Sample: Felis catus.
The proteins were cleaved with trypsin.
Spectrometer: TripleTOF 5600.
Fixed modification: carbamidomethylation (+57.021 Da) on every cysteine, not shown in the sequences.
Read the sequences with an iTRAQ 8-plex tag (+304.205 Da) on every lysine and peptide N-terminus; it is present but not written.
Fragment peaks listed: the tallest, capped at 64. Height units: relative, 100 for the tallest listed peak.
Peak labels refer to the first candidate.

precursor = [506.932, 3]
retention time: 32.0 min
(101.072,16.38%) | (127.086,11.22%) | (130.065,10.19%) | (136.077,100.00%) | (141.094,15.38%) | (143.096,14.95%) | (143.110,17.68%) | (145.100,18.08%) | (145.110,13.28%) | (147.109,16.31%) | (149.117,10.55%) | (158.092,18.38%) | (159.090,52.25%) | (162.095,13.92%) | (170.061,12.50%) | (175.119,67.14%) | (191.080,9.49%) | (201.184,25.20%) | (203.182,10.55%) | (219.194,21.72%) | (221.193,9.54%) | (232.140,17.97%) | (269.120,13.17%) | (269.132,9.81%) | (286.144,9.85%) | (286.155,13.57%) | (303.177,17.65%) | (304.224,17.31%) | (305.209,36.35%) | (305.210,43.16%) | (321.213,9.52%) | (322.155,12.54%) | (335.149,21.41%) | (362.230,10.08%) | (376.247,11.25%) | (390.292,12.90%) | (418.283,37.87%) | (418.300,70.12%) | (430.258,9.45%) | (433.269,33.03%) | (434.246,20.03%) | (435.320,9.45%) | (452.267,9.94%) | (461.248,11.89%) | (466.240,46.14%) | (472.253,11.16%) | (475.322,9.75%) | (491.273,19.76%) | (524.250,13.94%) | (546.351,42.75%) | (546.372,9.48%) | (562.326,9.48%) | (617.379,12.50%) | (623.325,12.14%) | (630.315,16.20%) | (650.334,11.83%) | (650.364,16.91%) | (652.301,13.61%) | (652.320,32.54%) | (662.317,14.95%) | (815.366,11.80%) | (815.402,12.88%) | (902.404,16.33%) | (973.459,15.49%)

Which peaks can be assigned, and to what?
175.12 y1 +R, 303.18 y2 +Q, 466.24 y3 +Y, 652.32 y4 +W, 902.40 y6 +SY, 973.46 y7 +A, 418.30 b1 +L, 546.35 b2 +Q, 158.09 y1-NH3, 286.16 y2-NH3, 101.07 immonium Q, 136.08 immonium Y, 159.09 immonium W, 305.21 intact tag

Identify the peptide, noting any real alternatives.
1. LQASYWYQR (secure, 99%)

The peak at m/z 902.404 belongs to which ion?
The peak at m/z 902.404 is y6: the last 6 residues (SYWYQR), charge 1+.

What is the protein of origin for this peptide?
Spectrin alpha, erythrocytic 1 (SPTA1, A0ABI7X200), residues 357 to 365.

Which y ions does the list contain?
y1, y2, y3, y4, y6 and y7.